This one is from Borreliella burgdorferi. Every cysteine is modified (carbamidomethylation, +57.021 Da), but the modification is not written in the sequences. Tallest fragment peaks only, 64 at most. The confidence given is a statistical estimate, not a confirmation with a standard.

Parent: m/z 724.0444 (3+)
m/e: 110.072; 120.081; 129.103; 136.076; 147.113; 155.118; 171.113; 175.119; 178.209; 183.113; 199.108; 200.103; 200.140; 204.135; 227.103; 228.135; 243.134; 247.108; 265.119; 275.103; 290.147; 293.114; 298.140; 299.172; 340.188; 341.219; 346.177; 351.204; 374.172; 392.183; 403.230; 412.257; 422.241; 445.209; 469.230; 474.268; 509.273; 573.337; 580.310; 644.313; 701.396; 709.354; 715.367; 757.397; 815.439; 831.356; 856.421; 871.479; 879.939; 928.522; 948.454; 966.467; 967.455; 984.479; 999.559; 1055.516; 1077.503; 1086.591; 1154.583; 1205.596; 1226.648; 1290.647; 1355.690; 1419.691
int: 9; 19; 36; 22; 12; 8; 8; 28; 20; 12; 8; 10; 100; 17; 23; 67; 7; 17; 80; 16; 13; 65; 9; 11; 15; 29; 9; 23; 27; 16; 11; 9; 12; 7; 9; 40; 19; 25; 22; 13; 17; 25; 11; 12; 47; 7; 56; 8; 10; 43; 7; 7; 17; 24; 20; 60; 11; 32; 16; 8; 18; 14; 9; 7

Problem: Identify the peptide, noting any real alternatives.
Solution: NIIAPELEGM[Oxidation]SALNQVAIDR [99%]

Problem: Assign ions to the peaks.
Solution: 171.113 internal VA, 175.119 y(1), 199.108 internal PE-CO, 200.140 a(2), 227.103 internal PE, 228.135 b(2), 243.134 internal EL, 290.147 y(2), 298.140 internal APE, 299.172 internal ALN, 340.188 internal PEL, 341.219 b(3), 351.204 y(6)²⁺, 403.230 y(3), 412.257 b(4), 469.230 internal PELE, 474.268 y(4), 573.337 y(5), 701.396 y(6), 815.439 y(7), 879.939 y(16)²⁺, 928.522 y(8), 999.559 y(9), 1086.591 y(10), 1226.648 y(12)-CH4SO, 1290.647 y(12), 1355.690 b(13), 1419.691 y(13)

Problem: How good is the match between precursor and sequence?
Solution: We calculate m/z 724.0439, so the error is +0.6 ppm.

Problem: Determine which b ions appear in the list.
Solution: b2, b3, b4 and b13.